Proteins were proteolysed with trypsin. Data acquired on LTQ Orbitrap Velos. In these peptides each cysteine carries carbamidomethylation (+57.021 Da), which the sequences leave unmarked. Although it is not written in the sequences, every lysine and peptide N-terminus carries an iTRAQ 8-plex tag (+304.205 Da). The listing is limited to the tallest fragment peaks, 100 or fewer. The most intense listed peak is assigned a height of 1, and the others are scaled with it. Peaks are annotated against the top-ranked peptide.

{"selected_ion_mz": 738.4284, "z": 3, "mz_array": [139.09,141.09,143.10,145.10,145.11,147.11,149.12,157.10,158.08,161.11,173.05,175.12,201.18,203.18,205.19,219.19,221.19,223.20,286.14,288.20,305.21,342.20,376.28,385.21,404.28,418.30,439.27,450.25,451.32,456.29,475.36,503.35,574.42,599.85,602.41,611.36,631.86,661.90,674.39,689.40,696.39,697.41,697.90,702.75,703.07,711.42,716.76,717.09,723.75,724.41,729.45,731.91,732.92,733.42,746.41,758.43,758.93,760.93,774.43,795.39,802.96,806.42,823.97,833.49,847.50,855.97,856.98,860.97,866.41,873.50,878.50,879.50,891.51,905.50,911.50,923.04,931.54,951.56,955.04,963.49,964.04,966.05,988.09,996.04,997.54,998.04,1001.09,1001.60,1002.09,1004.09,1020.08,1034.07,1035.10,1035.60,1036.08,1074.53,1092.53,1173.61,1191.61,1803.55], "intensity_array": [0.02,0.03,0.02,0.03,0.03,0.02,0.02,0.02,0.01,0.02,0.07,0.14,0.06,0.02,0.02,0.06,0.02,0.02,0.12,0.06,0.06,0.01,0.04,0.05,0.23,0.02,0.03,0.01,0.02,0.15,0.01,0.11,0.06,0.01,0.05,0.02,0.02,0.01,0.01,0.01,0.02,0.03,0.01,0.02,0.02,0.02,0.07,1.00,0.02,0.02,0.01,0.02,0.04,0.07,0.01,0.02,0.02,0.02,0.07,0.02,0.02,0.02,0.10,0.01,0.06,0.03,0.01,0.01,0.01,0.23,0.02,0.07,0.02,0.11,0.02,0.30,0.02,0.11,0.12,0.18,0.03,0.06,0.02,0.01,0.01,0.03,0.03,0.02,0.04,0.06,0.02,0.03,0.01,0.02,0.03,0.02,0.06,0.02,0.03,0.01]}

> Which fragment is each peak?
175.12 -> y1, 288.20 -> y2, 456.29 -> y4, 951.56 -> y9, 611.36 -> y11^2+, 697.41 -> y13^2+, 732.92 -> y14^2+, 806.42 -> y15^2+, 855.97 -> y16^2+, 905.50 -> y17^2+, 404.28 -> b1, 503.35 -> b2, 602.41 -> b3, 891.51 -> b6, 631.86 -> b9^2+, 758.43 -> b12^2+, 879.50 -> b14^2+, 1020.08 -> b17^2+, 439.27 -> y4-NH3, 724.41 -> y14-NH3^2+, 774.43 -> y15-CH4SO^2+, 823.97 -> y16-CH4SO^2+, 873.50 -> b6-H2O, 955.04 -> b16-NH3^2+, 376.28 -> a1, 475.36 -> a2, 574.42 -> a3, 717.09 -> p-CH4SO^3+, 342.20 -> int. VIE, 305.21 -> cleaved tag, 733.42 -> y14^2+ 13C, 758.93 -> b12^2+ 13C

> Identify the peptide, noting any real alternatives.
VVVM(+15.99)AATNRPGVIEPALR
ID confidence: 99%

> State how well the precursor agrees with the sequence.
The error is -1.6 ppm, given a calculated m/z of 738.4296.